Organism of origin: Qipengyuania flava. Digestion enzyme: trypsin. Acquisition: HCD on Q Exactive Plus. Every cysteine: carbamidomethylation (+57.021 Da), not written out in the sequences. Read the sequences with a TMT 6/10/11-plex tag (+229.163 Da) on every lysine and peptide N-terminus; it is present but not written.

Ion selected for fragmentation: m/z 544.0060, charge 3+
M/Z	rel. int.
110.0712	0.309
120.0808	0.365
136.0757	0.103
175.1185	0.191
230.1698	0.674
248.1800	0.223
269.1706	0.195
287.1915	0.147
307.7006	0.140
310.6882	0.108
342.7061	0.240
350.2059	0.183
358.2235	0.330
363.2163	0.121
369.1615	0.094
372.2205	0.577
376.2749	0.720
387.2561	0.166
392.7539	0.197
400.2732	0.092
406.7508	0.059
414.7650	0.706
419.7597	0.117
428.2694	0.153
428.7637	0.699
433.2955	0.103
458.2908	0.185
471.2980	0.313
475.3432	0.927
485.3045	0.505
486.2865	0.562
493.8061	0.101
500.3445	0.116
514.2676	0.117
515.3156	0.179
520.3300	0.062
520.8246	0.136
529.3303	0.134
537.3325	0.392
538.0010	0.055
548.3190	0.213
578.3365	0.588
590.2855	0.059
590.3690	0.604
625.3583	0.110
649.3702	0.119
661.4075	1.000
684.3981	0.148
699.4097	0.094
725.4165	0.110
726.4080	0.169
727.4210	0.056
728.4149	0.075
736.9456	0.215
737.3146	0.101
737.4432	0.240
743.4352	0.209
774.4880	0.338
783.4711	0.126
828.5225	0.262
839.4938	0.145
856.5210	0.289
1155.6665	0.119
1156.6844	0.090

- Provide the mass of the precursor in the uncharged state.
  With 1.00728 as the proton mass, (m/z − 1.00728) × 3 = 1628.996 Da.

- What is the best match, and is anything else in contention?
  RQGATIIADVK
Probability correct: 99%

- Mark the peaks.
  - tag ion, 230.1698
- b5-H2O++, 363.2163
- b5++, 372.2205
- y1+, 376.2749
- b6-H2O++, 419.7597
- b6++, 428.7637
- y2+, 475.3432
- b7++, 485.3045
- b8++, 520.8246
- prec-H2O+++, 538.0010
- b9++, 578.3365
- y3+, 590.3690
- b4-NH3+, 625.3583
- y4+, 661.4075
- b5-NH3+, 726.4080
- b5+, 743.4352
- y5+, 774.4880
- a6+, 828.5225
- b6-NH3+, 839.4938
- b6+, 856.5210
- b9+, 1155.6665

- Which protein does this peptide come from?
  Phosphomannomutase/phosphoglucomutase (D0Y83_02445, A0A5P6N8B5), residues 277 to 287 (not unique: other genes encoding it, 1).